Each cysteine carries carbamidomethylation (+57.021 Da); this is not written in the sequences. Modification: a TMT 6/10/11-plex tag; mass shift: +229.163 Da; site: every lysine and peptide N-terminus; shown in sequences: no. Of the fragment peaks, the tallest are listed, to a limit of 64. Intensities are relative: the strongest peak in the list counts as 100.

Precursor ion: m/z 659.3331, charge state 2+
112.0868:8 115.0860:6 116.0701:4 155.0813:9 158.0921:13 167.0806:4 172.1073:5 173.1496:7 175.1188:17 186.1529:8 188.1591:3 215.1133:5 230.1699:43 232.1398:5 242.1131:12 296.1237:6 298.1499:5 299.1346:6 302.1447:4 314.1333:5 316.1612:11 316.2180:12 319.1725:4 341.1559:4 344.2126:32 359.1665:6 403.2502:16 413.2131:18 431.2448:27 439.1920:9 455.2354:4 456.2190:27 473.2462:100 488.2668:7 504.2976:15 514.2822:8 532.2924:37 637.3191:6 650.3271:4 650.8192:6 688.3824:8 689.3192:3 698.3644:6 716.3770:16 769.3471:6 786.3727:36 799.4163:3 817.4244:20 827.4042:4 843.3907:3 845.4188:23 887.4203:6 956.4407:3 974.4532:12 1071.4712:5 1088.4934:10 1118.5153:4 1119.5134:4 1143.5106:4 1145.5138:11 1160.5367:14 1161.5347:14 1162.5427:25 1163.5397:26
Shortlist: {"NSTPSEPGSGR": 0.99}
Mods: only the fixed ones; Calculated mass: 1316.6523 Da; Matched intensity: 72%; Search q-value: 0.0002; Organism: Homo sapiens; Precursor neutral mass: 1316.652 Da; Order not fixed by the main ion series: P7-G8
Marked peaks: 112.0868 is R-NH3 immonium; 155.0813 is int. PG; 158.0921 is y1-NH3; 175.1188 is y1; 215.1133 is y2-NH3; 230.1699 is intact tag; 232.1398 is y2; 242.1131 is int. PGS; 296.1237 is int. PSE-H2O; 299.1346 is int. PGSG; 302.1447 is y3-NH3; 314.1333 is int. PSE; 316.2180 is a1; 319.1725 is y3; 344.2126 is b1; 359.1665 is y4-NH3; 403.2502 is a2; 431.2448 is b2; 455.2354 is y5-H2O; 456.2190 is y5-NH3; 473.2462 is y5; 504.2976 is a3; 514.2822 is b3-H2O; 532.2924 is b3; 650.3271 is parent-H2O 2+; 650.8192 is parent-NH3 2+; 688.3824 is a5; 689.3192 is y7; 698.3644 is b5-H2O; 716.3770 is b5; 769.3471 is y8-NH3; 786.3727 is y8; 817.4244 is a6; 827.4042 is b6-H2O; 845.4188 is b6; 887.4203 is y9; 956.4407 is y10-H2O; 974.4532 is y10

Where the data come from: Sample species: Homo sapiens. Sample conditions: strain: KKU-055; material: biliary tract cancer cells; extract: whole proteome. The digest was prepared with trypsin. The spectra were recorded on Q Exactive.